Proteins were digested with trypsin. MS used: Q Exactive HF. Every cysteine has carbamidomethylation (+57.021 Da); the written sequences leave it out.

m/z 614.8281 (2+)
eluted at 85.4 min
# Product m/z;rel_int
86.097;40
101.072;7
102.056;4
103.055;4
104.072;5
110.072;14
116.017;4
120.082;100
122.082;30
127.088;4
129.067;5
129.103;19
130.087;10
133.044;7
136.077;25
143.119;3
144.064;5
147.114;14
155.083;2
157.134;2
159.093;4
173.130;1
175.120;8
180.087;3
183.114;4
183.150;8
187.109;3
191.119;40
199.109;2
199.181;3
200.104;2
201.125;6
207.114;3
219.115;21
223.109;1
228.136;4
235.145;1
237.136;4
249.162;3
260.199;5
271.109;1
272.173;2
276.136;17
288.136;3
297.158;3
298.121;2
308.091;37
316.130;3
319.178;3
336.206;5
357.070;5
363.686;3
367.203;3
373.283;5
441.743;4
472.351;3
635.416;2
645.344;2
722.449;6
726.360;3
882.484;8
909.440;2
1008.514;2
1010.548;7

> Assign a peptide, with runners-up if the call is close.
FAGACSYVLLK (secure, 99%)

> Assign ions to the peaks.
imm. L/I = 86.097, internal-AG-CO = 101.072, imm. F = 120.082, internal-AG = 129.067, y1-H2O = 129.103, y1-NH3 = 130.087, imm. C(cam) = 133.044, imm. Y = 136.077, y1 = 147.114, a2 = 191.119, internal-AGA = 200.104, b2 = 219.115, y2 = 260.199, b3 = 276.136, y3 = 373.283, y7++ = 441.743, y4 = 472.351, y5 = 635.416, y6 = 722.449, y7 = 882.484, y9 = 1010.548